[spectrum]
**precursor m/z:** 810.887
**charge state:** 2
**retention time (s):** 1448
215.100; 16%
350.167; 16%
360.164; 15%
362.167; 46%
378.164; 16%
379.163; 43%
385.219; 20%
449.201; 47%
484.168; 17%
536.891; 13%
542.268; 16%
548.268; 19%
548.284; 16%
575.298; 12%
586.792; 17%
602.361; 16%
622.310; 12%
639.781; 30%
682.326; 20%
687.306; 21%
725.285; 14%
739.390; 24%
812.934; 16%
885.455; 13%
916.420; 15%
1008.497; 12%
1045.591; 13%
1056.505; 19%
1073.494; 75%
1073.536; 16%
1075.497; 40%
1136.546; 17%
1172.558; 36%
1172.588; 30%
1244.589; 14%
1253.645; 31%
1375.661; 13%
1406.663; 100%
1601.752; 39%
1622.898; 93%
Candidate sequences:
1. DVYAVSTDTHFTHK: leaning, 80%
Observed mass: 1619.759 Da
Peaks accounted for: y12 = 1406.663, y9 = 1073.494, b4 = 449.201, y10 = 1172.558, y3 = 385.219, b5 = 548.268, y10^2 = 586.792, b2 = 215.100, a3 = 350.167, b3 = 378.164, y11^2 = 622.310

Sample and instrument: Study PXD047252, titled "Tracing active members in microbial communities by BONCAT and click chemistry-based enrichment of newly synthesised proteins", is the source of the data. Species in the dataset: Saccharomyces cerevisiae and Escherichia coli str. K-12 substr. W3110. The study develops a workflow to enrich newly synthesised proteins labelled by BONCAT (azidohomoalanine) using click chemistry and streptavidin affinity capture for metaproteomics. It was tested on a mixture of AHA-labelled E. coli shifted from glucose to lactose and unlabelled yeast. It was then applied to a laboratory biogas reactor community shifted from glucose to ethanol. Sample details: extract: newly synthesised protein eluate (amino acid-blocked streptavidin beads). The digesting enzyme was trypsin. Run on Bruker Daltonics timsTOF series.